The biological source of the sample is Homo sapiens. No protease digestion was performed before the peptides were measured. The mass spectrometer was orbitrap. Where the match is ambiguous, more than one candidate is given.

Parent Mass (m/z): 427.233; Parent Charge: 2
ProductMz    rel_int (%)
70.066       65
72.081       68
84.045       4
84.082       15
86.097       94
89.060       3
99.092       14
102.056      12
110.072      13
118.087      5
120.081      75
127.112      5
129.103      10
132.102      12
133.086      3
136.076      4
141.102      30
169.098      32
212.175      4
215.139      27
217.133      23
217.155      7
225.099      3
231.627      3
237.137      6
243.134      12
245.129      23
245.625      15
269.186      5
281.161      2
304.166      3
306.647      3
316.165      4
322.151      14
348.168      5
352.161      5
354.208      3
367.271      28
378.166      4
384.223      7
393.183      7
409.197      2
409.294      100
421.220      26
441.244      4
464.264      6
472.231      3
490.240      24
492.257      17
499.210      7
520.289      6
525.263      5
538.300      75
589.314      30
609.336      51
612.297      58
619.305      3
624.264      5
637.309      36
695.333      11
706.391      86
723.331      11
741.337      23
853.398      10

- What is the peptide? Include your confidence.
  FPAPSHVV, secure, 99%

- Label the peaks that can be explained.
  70.066 is imm. P, 72.081 is imm. V, 110.072 is imm. H, 118.087 is y1, 120.081 is imm. F, 141.102 is internal PA-CO, 169.098 is internal PA, 217.133 is a2, 217.155 is y2, 225.099 is internal SH, 237.137 is internal HV, 245.129 is b2, 316.165 is b3, 322.151 is internal PSH, 421.220 is internal PSHV, 441.244 is y4, 490.240 is internal PAPSH, 520.289 is y5-H2O, 538.300 is y5, 589.314 is internal PAPSHV, 609.336 is y6, 619.305 is b6-H2O, 637.309 is b6, 706.391 is y7

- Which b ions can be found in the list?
  b2, b3 and b6.

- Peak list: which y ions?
  y1, y2, y4, y5, y6 and y7.